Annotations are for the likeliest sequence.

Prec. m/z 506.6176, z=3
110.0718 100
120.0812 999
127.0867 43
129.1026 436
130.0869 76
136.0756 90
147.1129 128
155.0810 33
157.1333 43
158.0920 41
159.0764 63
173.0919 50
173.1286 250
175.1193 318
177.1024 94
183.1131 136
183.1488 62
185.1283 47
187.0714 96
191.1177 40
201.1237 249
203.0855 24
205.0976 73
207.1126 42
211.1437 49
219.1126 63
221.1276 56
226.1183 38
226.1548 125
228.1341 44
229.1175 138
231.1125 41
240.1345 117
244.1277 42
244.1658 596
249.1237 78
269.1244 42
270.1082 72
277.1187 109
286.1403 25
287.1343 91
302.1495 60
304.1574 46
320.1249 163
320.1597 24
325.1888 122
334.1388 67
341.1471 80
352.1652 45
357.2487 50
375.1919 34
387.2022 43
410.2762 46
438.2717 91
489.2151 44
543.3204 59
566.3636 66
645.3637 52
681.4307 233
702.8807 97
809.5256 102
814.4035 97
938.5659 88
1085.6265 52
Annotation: y1 (147.1129), y2 (244.1658), y3 (357.2487), y6 (681.4307), y7 (809.5256), y8 (938.5659), y9 (1085.6265), y9^2 (543.3204), y11^2 (645.3637), y12^2 (702.8807), b2 (229.1175), b3 (286.1403), y1-H2O (129.1026), y1-NH3 (130.0869), y2-H2O (226.1548), a2 (201.1237), int(GF-CO) (177.1024), int(PL-CO) (183.1488), int(GF) (205.0976), int(PL) (211.1437), int(LN) (228.1341), int(FE-CO) (249.1237), int(FE) (277.1187), int(DGF) (320.1249), int(PLN) (325.1888), int(GFF) (352.1652), int(PLNL) (438.2717), F immonium (120.0812)
Proposed sequence: IDGFFEKPLNLPK - 0.99
Monoisotopic mass: 1516.8290 Da
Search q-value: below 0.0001
Protein match: histidine kinase (MXAN_3290, Q1D784)
Order not shown by the fragments: P8-N10

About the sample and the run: Organism(s): Myxococcus xanthus DK 1622. Experimental condition: strain: DK1622 derivative. Proteolysis: trypsin. Instrument | Q Exactive.